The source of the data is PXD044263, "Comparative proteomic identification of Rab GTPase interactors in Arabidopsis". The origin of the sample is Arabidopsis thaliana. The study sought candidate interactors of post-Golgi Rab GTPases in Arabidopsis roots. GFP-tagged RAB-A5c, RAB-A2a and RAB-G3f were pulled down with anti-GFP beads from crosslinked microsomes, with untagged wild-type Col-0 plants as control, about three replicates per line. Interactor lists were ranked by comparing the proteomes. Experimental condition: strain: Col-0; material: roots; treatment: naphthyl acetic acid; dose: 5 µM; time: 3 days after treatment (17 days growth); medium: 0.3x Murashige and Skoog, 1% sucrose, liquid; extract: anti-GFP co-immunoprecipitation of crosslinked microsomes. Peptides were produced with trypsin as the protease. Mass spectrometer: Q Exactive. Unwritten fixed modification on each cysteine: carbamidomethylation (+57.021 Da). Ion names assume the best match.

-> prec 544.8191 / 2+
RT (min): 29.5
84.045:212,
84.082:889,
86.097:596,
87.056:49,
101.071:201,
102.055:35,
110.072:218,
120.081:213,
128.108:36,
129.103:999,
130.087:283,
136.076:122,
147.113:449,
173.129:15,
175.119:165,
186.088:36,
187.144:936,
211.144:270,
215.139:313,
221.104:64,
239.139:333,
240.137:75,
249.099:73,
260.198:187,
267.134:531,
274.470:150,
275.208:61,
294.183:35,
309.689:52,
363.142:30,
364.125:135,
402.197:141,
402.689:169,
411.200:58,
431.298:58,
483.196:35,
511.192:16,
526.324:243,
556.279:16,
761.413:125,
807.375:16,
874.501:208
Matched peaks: y1 +K at 147.11, y2 +K at 275.21, y4 +GV at 431.30, y7 +TND at 761.41, y8 +L at 874.50, b2 +TL at 215.14, y1-H2O at 129.10, y1-NH3 at 130.09, a2 at 187.14, imm. K-NH3 at 84.08, imm. L/I at 86.10, imm. N at 87.06
Proposed peptide: TLLTNDGVKK
P(correct): 99%
Modifications: none | Elemental formula: C47H85N13O16 | Calculated mass: 1087.6237 Da | Mass error: -0.1 ppm | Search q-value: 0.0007 | Observed mass: 1087.624 Da | Order not shown by the fragments: T1-L2, T4-D6, G7-V8